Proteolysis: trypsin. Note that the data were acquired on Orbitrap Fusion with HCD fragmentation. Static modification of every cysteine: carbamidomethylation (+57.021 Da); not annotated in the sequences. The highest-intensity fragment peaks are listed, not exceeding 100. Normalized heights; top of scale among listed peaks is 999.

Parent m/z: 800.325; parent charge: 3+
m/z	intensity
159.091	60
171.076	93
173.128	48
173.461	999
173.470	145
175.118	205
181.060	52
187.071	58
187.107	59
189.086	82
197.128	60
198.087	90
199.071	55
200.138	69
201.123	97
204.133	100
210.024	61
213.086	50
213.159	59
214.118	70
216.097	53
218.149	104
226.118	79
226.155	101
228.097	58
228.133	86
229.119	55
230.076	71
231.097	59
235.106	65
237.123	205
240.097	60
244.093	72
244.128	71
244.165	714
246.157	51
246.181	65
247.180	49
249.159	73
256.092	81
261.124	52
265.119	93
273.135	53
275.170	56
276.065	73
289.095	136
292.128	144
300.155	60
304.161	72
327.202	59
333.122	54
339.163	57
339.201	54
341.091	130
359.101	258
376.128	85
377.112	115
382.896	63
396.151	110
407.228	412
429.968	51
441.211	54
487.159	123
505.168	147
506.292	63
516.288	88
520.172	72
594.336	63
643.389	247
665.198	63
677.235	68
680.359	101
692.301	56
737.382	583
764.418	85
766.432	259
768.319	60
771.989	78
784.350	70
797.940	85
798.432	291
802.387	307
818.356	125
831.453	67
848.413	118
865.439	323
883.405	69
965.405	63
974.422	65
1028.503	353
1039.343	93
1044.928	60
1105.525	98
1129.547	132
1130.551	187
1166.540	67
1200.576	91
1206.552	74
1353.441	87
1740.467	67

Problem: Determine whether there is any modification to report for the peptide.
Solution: Nope.

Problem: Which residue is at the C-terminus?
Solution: Lysine, i.e. K.

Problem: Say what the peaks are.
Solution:
* 189.086 = a2
* 199.071 = b2-18
* 226.155 = y2-18
* 244.165 = y2
* 333.122 = internal-CAT
* 359.101 = b3-18
* 376.128 = internal-SCQ
* 377.112 = b3
* 407.228 = y3
* 487.159 = b4-18
* 505.168 = b4
* 506.292 = y4
* 665.198 = b5
* 680.359 = y6
* 737.382 = y7
* 848.413 = y8-17
* 865.439 = y8
* 1028.503 = y9
* 1039.343 = b9
* 1129.547 = y10
* 1200.576 = y11
* 1353.441 = b12-18

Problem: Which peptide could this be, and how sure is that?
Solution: ESCQCTGTDCATYQGSSVYPK
Confidence in the match: confident, 99%

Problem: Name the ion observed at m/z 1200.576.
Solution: m/z 1200.576 is identified as y11, representing the last 11 residues (ATYQGSSVYPK), charge 1+.

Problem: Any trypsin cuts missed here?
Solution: None present.